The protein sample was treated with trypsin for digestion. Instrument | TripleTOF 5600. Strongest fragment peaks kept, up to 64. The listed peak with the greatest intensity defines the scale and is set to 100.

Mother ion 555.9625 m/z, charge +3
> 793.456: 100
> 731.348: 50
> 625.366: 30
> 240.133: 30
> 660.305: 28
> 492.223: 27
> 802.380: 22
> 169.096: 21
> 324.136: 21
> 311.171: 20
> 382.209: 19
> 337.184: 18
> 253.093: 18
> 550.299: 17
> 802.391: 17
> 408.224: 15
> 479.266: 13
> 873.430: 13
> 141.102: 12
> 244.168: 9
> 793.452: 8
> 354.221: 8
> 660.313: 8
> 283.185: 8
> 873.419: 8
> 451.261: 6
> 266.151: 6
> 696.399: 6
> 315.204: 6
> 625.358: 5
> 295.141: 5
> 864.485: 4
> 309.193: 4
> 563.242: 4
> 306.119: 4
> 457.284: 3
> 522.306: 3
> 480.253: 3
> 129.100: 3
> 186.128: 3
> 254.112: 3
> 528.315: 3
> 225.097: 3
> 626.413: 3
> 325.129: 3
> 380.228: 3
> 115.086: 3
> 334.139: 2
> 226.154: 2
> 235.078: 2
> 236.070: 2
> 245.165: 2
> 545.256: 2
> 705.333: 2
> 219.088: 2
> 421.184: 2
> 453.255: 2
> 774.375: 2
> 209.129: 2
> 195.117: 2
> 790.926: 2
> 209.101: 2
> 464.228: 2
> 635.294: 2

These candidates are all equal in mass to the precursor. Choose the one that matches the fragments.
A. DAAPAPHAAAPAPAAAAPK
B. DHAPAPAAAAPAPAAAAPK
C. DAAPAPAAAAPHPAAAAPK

B fits best. Count of matched b and y ions: 12 for A, 17 for B and 5 for C.

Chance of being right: 99%
Peak identities:
* 141.102 = int(AP-CO)
* 169.096 = int(AP)
* 225.097 = a2
* 226.154 = y2-H2O
* 235.078 = b2-H2O
* 240.133 = int(APA)
* 244.168 = y2
* 253.093 = b2
* 266.151 = int(PAP)
* 295.141 = b6++
* 306.119 = b3-H2O
* 311.171 = int(APAA)
* 315.204 = y3
* 324.136 = b3
* 382.209 = int(PAAAA)
* 408.224 = int(PAPAA)
* 421.184 = b4
* 457.284 = y5
* 464.228 = a5
* 492.223 = b5
* 528.315 = y6
* 625.366 = y7
* 660.313 = b7
* 696.399 = y8
* 731.348 = b8
* 793.456 = y9
* 802.380 = b9
* 864.485 = y10
* 873.419 = b10